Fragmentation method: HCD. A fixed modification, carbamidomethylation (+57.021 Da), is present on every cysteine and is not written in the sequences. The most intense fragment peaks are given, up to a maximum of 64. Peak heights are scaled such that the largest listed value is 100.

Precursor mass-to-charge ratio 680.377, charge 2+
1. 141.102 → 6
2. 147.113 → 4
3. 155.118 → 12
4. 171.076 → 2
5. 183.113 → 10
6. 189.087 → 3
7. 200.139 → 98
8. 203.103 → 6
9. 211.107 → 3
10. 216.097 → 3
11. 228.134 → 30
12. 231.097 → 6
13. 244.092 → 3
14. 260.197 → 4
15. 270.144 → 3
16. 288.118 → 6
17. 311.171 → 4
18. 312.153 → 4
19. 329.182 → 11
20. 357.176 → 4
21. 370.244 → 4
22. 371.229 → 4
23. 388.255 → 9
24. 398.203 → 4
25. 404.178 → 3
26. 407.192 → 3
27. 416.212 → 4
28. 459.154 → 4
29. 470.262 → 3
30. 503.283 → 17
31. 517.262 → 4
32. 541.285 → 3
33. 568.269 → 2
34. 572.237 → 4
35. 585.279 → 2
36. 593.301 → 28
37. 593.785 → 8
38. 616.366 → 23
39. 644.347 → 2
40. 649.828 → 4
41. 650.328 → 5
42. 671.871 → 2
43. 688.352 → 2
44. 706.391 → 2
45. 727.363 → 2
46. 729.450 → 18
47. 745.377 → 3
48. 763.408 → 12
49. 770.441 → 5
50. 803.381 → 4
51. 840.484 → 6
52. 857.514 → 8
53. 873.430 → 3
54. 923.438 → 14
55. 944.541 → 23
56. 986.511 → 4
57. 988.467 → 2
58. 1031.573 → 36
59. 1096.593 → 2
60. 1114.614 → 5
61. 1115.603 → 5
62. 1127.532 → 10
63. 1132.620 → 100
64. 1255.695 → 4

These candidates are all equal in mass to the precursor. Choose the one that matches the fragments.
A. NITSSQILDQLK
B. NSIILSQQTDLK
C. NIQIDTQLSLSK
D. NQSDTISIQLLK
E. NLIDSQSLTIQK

A
Matched b and y ions: 13 for A, 2 for B, 3 for C, 2 for D and 4 for E.

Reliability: firm, 99%
Fragment annotation: {"y1": 147.113, "int. TS-H2O": 171.076, "int. TS": 189.087, "a2": 200.139, "b2-NH3": 211.107, "int. SQ": 216.097, "b2": 228.134, "int. DQ": 244.092, "y2": 260.197, "b3-H2O": 311.171, "b3-NH3": 312.153, "b3": 329.182, "int. LDQ": 357.176, "y3-H2O": 370.244, "y3-NH3": 371.229, "y3": 388.255, "b4-H2O": 398.203, "int. TSSQ": 404.178, "b4": 416.212, "int. QILD": 470.262, "y4": 503.283, "y5": 616.366, "b7-NH3": 727.363, "y6": 729.450, "y7-NH3": 840.484, "y7": 857.514, "y8": 944.541, "y9": 1031.573, "y10-H2O": 1114.614, "y10-NH3": 1115.603, "y10": 1132.620}